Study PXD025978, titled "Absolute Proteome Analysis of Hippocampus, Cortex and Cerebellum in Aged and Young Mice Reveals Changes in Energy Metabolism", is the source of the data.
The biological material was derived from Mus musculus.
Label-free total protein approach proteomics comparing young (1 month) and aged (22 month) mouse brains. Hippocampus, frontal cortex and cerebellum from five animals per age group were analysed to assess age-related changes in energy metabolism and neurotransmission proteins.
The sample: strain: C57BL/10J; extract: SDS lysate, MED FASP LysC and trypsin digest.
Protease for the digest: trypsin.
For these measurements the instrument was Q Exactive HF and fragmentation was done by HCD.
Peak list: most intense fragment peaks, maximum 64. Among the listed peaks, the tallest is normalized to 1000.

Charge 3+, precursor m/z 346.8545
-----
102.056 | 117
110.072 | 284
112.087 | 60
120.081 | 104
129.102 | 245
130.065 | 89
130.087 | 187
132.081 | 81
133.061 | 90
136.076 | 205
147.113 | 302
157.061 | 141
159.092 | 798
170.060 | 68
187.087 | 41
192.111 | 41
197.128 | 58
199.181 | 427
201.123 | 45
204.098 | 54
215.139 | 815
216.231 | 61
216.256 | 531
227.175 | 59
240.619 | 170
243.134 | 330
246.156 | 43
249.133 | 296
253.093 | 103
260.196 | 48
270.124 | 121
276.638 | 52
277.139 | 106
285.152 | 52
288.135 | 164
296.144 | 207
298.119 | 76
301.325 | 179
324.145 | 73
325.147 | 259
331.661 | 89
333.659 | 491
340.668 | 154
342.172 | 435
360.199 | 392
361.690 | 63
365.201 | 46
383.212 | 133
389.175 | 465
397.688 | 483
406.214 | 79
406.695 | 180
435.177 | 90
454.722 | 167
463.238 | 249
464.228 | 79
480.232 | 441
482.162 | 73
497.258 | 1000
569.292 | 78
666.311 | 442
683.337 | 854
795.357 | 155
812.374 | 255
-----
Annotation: 133.06 [y1+], 204.10 [y2+], 360.20 [y3+], 497.26 [y4+], 249.13 [y4++], 683.34 [y5+], 342.17 [y5++], 812.37 [y6+], 406.70 [y6++], 463.24 [y7++], 227.18 [b2+], 480.23 [y4-NH3+], 240.62 [y4-NH3++], 666.31 [y5-NH3+], 333.66 [y5-NH3++], 795.36 [y6-NH3+], 397.69 [y6-H2O++], 454.72 [y7-NH3++], 199.18 [a2+], 215.14 [LE-CO internal], 243.13 [LE internal], 324.15 [WH internal], 365.20 [HRA internal], 102.06 [immonium E], 110.07 [immonium H], 112.09 [immonium R-NH3], 159.09 [immonium W]
Leading candidate: LLEWHRAN (prob. 0.99)
Mods: none; Formula: C47H71N15O12; Monoisotopic mass: 1037.5407 Da; Precursor error: +1.0 ppm; Bonds covered: 7 of 7; Measured neutral mass: 1037.542 Da; Order not fixed by the main ion series: none